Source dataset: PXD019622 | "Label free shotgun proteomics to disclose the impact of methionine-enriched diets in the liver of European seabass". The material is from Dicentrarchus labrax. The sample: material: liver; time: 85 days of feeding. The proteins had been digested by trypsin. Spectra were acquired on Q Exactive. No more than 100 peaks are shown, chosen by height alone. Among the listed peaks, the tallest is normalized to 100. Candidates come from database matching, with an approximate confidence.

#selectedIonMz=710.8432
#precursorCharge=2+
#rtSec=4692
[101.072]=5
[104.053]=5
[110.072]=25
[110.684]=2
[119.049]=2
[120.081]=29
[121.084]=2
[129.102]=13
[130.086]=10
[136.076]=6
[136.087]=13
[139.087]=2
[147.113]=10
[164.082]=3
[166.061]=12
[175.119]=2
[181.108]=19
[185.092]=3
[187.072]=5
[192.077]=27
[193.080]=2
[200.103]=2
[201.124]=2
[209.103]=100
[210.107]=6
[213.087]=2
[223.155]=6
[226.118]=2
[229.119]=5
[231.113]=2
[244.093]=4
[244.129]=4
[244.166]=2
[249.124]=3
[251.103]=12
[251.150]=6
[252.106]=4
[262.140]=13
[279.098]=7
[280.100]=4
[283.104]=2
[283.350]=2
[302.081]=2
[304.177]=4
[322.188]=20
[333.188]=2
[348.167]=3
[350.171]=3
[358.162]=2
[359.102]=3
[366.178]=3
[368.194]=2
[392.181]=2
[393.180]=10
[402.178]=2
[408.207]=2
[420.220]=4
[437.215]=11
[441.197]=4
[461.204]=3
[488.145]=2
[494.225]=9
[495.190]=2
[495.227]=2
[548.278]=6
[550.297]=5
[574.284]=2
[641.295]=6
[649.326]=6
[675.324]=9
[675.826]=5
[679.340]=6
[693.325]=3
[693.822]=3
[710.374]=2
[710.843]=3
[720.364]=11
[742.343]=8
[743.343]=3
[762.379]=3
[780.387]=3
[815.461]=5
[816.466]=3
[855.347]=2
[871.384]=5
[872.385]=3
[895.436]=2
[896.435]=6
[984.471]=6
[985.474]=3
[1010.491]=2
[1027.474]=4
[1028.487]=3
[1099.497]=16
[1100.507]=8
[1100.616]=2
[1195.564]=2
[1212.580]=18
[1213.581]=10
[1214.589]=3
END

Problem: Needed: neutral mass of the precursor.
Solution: 1419.672 Da; that is (m/z − 1.00728) times 2.

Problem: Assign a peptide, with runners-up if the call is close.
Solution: AHLDIETFTMDK
P(correct): 99%
Other candidates: nothing close

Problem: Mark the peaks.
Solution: immonium M at 104.053, immonium H at 110.072, immonium F at 120.081, immonium F M+1 at 121.084, y1-H2O at 129.102, y1-NH3 at 130.086, y1 at 147.113, a2 at 181.108, LD-CO internal at 201.124, b2 at 209.103, b2 M+1 at 210.107, HL-CO internal at 223.155, LD internal at 229.119, TF-H2O internal at 231.113, y2-H2O at 244.129, TF internal at 249.124, HL internal at 251.150, y2 at 262.140, b3-H2O at 304.177, b3 at 322.188, TFT internal at 350.171, DIE internal at 358.162, HLD internal at 366.178, y3 at 393.180, b4 at 437.215, y4 at 494.225, FTMD internal at 495.190, y4 M+1 at 495.227, b5 at 550.297, y5 at 641.295, y11^2 at 675.324, y11^2 M+1 at 675.826, b6 at 679.340, precursor^2 at 710.843, y6 at 742.343, y6 M+1 at 743.343, b7-H2O at 762.379, b7 at 780.387, y7 at 871.384, y7 M+1 at 872.385, y8 at 984.471, y8 M+1 at 985.474, b9-H2O at 1010.491, y9 at 1099.497, y9 M+1 at 1100.507, y10-NH3 at 1195.564, y10 at 1212.580, y10 M+1 at 1213.581, y10 M+2 at 1214.589

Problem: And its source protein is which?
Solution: Argininosuccinate synthase (ass1, A0A8P4GB59), residues 297 to 308; number of other genes with the same peptide: 1.

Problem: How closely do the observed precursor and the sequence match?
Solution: Calculation gives m/z 710.8425, hence an error of +1.0 ppm.